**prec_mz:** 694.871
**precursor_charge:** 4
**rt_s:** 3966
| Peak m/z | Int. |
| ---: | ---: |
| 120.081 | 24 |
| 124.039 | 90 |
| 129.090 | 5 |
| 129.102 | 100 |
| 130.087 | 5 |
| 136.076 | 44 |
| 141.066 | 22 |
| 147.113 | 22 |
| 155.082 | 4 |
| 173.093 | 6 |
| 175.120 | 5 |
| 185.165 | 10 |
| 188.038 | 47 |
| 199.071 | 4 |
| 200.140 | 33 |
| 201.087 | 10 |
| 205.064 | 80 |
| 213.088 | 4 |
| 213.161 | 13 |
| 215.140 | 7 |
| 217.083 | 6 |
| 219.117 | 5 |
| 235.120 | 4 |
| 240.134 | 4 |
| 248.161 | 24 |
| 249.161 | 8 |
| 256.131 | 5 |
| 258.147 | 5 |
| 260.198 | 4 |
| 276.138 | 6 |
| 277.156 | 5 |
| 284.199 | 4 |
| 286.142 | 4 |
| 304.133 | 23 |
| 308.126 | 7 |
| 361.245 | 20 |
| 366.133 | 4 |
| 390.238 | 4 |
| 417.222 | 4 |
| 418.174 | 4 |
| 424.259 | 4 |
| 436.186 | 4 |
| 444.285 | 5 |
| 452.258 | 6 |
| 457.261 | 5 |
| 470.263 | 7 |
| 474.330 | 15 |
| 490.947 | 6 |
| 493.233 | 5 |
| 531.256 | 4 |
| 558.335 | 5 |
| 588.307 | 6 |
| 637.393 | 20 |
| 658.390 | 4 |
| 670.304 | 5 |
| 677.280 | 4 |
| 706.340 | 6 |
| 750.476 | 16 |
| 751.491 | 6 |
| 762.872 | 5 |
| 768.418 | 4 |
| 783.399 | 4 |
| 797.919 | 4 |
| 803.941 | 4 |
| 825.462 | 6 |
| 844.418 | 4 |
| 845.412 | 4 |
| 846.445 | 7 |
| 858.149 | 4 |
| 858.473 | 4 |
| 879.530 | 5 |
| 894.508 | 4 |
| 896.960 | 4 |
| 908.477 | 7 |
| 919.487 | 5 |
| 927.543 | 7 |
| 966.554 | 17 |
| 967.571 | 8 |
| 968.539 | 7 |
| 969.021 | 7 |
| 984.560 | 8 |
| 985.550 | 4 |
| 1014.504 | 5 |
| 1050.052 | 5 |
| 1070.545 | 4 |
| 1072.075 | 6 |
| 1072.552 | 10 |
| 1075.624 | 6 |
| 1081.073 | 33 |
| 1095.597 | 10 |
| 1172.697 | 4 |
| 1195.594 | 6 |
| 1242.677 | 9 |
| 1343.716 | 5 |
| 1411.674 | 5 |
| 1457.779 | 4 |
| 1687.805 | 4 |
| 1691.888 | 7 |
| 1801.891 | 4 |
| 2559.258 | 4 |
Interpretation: GM(ox)VLAKPGTITPHNTFESELYILTK
Probability correct: 99%
Monoisotopic mass: 2775.4517 Da
Bond coverage: 19 of 24
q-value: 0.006
Source protein: Elongation factor Tu (tufA, A0A6B7IKU5)
Neutral mass: 2775.455 Da
Stretches of unproven order: G1-M2, A5-K6, P7-I10
Fragment assignments: 120.081: imm F, 129.102: y1-H2O, 130.087: y1-NH3, 136.076: imm Y, 141.066: b2-CH4SO, 147.113: y1, 155.082: int PG, 185.165: int VL-CO, 199.071: int ES-H2O, 200.140: int AK, 205.064: b2, 213.161: int VL, 215.140: int TI, 217.083: int ES, 235.120: int PH, 240.134: b3-CH4SO, 248.161: y2, 249.161: int LY-CO, 256.131: int PGT, 276.138: a3, 277.156: int LY, 284.199: int VLA, 304.133: b3, 361.245: y3, 390.238: int LYI, 417.222: b4, 424.259: b5-CH4SO, 470.263: int PGTIT, 474.330: y4, 493.233: int SELY, 637.393: y5, 750.476: y6, 797.919: y13++, 846.445: y14++, 858.149: y23+++, 879.530: y7, 896.960: y15++, 966.554: y8, 984.560: b10, 1070.545: b20++, 1072.075: y19-H2O++, 1072.552: y19-NH3++, 1081.073: y19++, 1095.597: y9, 1242.677: y10, 1343.716: y11, 1457.779: y12, 1691.888: y14

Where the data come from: The study surveys histone post-translational modifications across brown algae and an outgroup to trace chromatin evolution. Histones from fertile gametophytes of several species were profiled by mass spectrometry to identify modifications, alongside ChIP-seq and RNA-seq. Sample details: organism: Undaria pinnatifida; medium: Provasoli enriched seawater; extract: acid-extracted histones, in-gel trypsin digest; method: Orbitrap Astral, data-dependent acquisition. The proteins had been digested by trypsin. How were the ions fragmented? By HCD.